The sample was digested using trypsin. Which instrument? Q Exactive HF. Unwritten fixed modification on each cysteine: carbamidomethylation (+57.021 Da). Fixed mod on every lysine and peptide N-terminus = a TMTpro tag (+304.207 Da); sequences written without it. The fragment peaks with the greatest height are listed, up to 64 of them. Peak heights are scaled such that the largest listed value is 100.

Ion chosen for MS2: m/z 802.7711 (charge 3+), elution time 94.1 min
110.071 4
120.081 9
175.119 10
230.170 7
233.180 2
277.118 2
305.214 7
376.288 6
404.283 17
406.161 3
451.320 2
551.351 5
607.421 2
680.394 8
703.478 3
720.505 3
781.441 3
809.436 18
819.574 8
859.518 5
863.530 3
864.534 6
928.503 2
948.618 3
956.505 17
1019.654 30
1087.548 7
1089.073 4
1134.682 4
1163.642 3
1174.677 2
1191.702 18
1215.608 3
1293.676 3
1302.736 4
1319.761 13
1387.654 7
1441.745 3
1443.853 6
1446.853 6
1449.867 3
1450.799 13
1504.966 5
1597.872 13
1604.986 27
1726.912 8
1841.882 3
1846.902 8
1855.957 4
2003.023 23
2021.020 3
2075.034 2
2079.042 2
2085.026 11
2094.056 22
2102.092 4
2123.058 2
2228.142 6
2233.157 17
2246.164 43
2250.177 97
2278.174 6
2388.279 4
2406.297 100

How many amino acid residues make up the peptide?
The peptide is 15 residues long.

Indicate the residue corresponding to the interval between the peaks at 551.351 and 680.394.
Delta = 129.043; match: glutamate (E) (residue mass 129.043).

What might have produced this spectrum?
VFEEFMQGDAEVLKR, probability 0.99

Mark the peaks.
120.08	imm(F)
175.12	y1
305.21	cleaved tag
376.29	a1
404.28	b1
406.16	FEE internal
551.35	b2
607.42	y2
680.39	b3
703.48	y3-NH3
720.51	y3
781.44	a4
809.44	b4
819.57	y4
948.62	y5
956.51	b5
1019.65	y6
1087.55	b6
1134.68	y7
1174.68	y8-NH3
1191.70	y8
1215.61	b7
1302.74	y9-NH3
1319.76	y9
1387.65	b9
1450.80	y10
1597.87	y11
1726.91	y12
1855.96	y13
2003.02	y14
2406.30	parent

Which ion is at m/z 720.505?
Assignment for m/z 720.505: y3, i.e. the last 3 residues (LKR), charge 1+.